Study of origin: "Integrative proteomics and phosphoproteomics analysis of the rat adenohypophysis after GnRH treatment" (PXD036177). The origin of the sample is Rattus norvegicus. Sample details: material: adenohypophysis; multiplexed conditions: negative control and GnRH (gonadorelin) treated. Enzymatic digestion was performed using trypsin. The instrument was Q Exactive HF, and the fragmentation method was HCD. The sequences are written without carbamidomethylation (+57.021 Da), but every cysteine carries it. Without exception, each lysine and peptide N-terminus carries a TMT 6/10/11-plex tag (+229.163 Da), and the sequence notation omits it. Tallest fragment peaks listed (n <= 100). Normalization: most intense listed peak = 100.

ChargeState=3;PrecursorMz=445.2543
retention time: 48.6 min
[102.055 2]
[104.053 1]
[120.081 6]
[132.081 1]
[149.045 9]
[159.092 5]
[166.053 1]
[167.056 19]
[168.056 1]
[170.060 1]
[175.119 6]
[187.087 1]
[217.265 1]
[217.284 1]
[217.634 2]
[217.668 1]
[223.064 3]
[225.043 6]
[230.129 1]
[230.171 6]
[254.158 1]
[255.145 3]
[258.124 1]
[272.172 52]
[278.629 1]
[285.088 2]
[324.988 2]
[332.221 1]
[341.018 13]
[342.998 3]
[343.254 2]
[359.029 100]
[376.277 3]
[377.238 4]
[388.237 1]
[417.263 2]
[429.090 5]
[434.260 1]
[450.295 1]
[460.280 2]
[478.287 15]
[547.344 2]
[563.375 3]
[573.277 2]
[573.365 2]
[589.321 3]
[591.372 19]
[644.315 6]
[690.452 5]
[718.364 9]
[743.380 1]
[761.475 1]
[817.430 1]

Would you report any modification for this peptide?
The answer is no.

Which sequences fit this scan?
{"FTLVAWDPR": "99%"}

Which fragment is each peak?
175.119 y1
272.172 y2
573.277 y4
644.315 y5
743.380 y6
377.238 b1
478.287 b2
591.372 b3
761.475 b5
255.145 y2-NH3
278.629 y4-NH3++
460.280 b2-H2O
573.365 b3-H2O
450.295 a2
563.375 a3
120.081 F immonium
159.092 W immonium
230.171 intact tag

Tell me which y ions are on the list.
y1, y2, y4, y5 and y6.

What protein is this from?
Biphenyl hydrolase like (Bphl, F7FBS0), residues 89 to 97.